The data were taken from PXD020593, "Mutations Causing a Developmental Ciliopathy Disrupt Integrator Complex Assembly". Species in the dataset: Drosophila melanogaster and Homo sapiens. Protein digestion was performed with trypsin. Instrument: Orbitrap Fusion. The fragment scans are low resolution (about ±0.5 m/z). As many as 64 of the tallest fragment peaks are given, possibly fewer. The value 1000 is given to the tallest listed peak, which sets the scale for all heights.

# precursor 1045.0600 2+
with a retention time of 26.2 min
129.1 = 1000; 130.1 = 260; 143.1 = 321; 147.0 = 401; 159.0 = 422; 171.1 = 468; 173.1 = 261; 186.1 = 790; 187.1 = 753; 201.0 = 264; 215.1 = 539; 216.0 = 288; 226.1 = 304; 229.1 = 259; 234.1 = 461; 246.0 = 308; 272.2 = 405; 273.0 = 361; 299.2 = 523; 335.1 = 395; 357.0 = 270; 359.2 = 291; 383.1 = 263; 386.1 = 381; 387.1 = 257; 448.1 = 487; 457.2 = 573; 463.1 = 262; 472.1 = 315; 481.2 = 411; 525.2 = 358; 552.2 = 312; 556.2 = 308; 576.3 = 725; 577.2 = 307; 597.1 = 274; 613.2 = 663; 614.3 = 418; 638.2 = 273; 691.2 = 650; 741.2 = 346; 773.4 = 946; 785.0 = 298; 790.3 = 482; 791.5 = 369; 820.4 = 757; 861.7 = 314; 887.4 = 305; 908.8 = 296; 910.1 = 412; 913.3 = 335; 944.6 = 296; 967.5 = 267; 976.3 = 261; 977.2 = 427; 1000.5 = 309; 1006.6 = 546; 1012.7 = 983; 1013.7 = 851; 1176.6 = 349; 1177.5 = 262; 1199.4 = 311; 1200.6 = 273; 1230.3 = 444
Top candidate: LSGQLASQQSLSVVDGALTSK
Match confidence: secure, 99%
Modified residues: none
Molecular formula: C88H153N25O33
Precursor error: -0.4 ppm
Cleavages seen: 12 of 20
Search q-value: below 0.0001
Organism: Drosophila melanogaster
Neutral mass: 2088.105 Da
Order not shown by the fragments: L1-S2, G3-Q4, L5-Q9, S12-V13, G16-A17
Marked peaks:
129.1  y1-H2O
147.0  y1
173.1  a2
201.0  b2
234.1  y2
335.1  y3
386.1  b4
448.1  y4
481.2  b5-H2O
552.2  b6-H2O
576.3  y6
577.2  y6 isotope
691.2  y7
790.3  y8
913.3  b9
976.3  y10
1000.5  b10
1176.6  y12
1177.5  y12 isotope